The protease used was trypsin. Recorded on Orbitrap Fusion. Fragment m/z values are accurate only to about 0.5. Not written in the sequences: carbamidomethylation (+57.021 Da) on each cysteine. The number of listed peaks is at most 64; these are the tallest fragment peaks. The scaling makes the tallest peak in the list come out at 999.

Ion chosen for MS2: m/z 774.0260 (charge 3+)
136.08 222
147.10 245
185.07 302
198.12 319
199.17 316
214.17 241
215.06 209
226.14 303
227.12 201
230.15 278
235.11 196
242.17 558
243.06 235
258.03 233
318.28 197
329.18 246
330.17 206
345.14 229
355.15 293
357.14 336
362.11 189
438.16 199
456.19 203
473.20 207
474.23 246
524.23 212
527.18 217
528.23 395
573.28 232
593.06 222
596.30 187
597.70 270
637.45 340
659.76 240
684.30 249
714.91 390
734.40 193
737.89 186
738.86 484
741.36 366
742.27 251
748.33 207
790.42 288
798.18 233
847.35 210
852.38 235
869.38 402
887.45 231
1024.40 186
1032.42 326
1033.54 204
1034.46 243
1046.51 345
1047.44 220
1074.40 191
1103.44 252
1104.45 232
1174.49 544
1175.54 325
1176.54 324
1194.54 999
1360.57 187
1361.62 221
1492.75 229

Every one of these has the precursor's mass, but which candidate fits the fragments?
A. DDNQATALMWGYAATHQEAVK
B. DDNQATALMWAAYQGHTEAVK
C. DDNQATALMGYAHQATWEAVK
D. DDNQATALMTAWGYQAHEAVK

Select B (DDNQATALMWAAYQGHTEAVK).

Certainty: high, 99%
Peak assignments: immonium Y at 136.08, y1 at 147.10, b3 at 345.14, b4 at 473.20, b5-NH3 at 527.18, y16 3+ at 593.06, y6 at 684.30, y7 at 741.36, b14 2+ at 790.42, y8-NH3 at 852.38, y8 at 869.38, b16 2+ at 887.45, y9 at 1032.42, y9 iso1 at 1033.54, y10 at 1103.44, y11 at 1174.49, y11 iso1 at 1175.54, y12 at 1360.57